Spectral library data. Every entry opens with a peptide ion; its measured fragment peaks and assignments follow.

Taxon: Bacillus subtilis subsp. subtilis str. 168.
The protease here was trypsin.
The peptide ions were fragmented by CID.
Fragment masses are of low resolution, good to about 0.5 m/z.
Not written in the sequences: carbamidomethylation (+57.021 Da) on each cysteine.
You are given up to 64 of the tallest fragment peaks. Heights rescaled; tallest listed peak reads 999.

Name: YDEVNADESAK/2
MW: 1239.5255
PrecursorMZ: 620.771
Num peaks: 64
233.06 80
251.12 61 a2
279.02 296 b2
292.08 54
305.16 52 y3
329.17 42
344.19 52
366.21 86
378.25 83
402.19 47
403.31 42
408.11 269 b3
409.14 40 b3 M+1
420.17 71
428.22 123
434.23 135 y4
461.17 119
462.31 68
472.63 38
473.33 39
479.16 98 a4
489.19 85 b4-H2O
490.29 49
504.28 55
507.24 230 b4
508.26 51 b4 M+1
514.60 67
515.37 64
549.23 209 y5
550.21 53 y5 M+1
555.03 61
556.36 57
557.54 77
558.35 68
562.25 41
567.96 999
568.80 145
572.42 59
574.50 37
576.32 74
577.59 95
584.34 59
585.31 65
586.19 37
590.24 49
598.12 52
602.45 210
603.37 276
604.26 96
610.62 50
611.66 270 parent-H2O++
612.40 153
675.29 60 b6-NH3
692.27 50 b6
734.32 949 y7
735.35 318 y7 M+1
807.31 41 b7
808.34 45
833.40 379 y8
834.51 134 y8 M+1
944.59 38
962.46 428 y9
963.55 161 y9 M+1
1077.60 82 y10
Certainty: secure

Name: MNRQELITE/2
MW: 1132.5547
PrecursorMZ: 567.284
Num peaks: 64
215.14 27
231.12 28 y2-H2O
249.07 291 y2
331.25 27
341.29 33
354.25 52
362.26 48 y3
379.82 70
428.35 34
429.32 38
434.50 35
436.47 30
437.42 62
442.10 27
443.34 72
444.59 31
451.47 29
452.51 44
471.50 28
475.40 36 y4
476.40 36
479.81 61
484.88 207
488.43 60
493.12 28
493.82 254 b8++
499.39 28
509.95 289
513.46 30
517.71 26
520.24 31
522.44 36
530.18 30 b4
532.28 30
533.35 26
540.63 29
544.48 39
548.67 63
549.40 147
555.32 32
557.67 171
558.41 406 parent-H2O++
659.27 83 b5
663.51 40
706.18 28
715.53 30
732.21 47
754.68 28
758.57 41
772.45 237 b6
790.51 34
801.33 29
803.48 70
855.56 41
873.53 81
874.49 158
875.49 43
885.52 999 b7
886.51 28 b7 M+1
888.58 26 y7
919.60 78
986.68 91 b8
987.57 224
988.48 46
Certainty: secure